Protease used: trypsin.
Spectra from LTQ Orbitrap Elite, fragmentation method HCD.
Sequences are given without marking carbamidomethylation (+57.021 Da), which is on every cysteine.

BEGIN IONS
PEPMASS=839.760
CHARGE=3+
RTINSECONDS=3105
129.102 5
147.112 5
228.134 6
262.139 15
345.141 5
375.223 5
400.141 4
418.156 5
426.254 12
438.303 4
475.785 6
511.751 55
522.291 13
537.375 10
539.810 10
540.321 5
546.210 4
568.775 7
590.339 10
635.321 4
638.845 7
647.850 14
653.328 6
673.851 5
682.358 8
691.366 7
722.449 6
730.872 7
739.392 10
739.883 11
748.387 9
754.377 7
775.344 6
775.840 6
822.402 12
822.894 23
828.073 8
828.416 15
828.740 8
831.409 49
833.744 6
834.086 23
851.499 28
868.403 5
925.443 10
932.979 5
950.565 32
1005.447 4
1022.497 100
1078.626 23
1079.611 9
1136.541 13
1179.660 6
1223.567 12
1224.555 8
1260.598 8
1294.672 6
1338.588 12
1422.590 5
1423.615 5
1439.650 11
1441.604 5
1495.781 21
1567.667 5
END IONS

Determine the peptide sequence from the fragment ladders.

Neutral mass 2516.258 Da (precursor m/z 839.760, 3+).

From a start of water plus a proton (19.018), the y ions read from the C-terminal end:
y1 147.112: +128.094 = K
y2 262.139: +115.027 = D
y3 375.223: +113.084 = L/I
y4 522.291: +147.068 = F
y5 653.328: +131.037 = M
y6 754.377: +101.049 = T
y8 925.443: +171.066 = a gap (could be G + N, in either order)
y9 1022.497: +97.054 = P
y10 1136.541: +114.044 = N
y11 1223.567: +87.026 = S
y12 1338.588: +115.021 = D
y13 1439.650: +101.062 = T
Final y -> MH+: 1077.62 = a gap of unknown composition

b series | from N-terminus | start H+ (1.007):
b(n) 438.303: +437.296 = a gap of unknown composition
b(n) 537.375: +99.072 = V
b(n) 722.449: +185.074 = a gap (could be A + N, or G + Q, in either order)
b(n) 851.499: +129.050 = E
b(n) 950.565: +99.066 = V
b(n) 1078.626: +128.061 = Q
b(n) 1179.660: +101.034 = T
b(n) 1495.781: +316.121 = a gap (could be C(+57.02) + R, in either order)

These steps get as far as [gap 437.296]V[gap 185.074]EVQTDSNP[gap 171.066]TMFLDK, leaving the gaps open. Read L as L or I.

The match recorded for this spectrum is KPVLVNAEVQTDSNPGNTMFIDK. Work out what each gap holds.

437.296: KPVL, 437.300 by calculation
185.074: NA, 185.080 by calculation
171.066: GN, 171.064 by calculation
Whole peptide: calculated 2516.258 Da, measured 2516.258.

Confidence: firm
Ion assignments: y1 +K 147.112, y2 +D 262.139, y3 +I 375.223, y4 +F 522.291, y5 +M 653.328, y6 +T 754.377, y8 +GN 925.443, y9 +P 1022.497, y9^2 511.751, y10 +N 1136.541, y10^2 568.775, y11 +S 1223.567, y12 +D 1338.588, y13 +T 1439.650, b4 438.303, b5 +V 537.375, b7 +NA 722.449, b8 +E 851.499, b8^2 426.254, b9 +V 950.565, b9^2 475.785, b10 +Q 1078.626, b10^2 539.810, b11 +T 1179.660, b11^2 590.339, b12^2 +D 647.850, b13^2 +S 691.366, b14 +N 1495.781, b14^2 748.387, b18^2 932.979, y1-H2O 129.102, y5-H2O 635.321, y14-H2O^2 775.344, y14-NH3^2 775.840, b12-H2O^2 638.845, b13-H2O^2 682.358, b14-H2O^2 739.392, b14-NH3^2 739.883, precursor-H2O^3 833.744, precursor-NH3^3 834.086, internal VQ 228.134, internal QTD 345.141, internal TDSN 418.156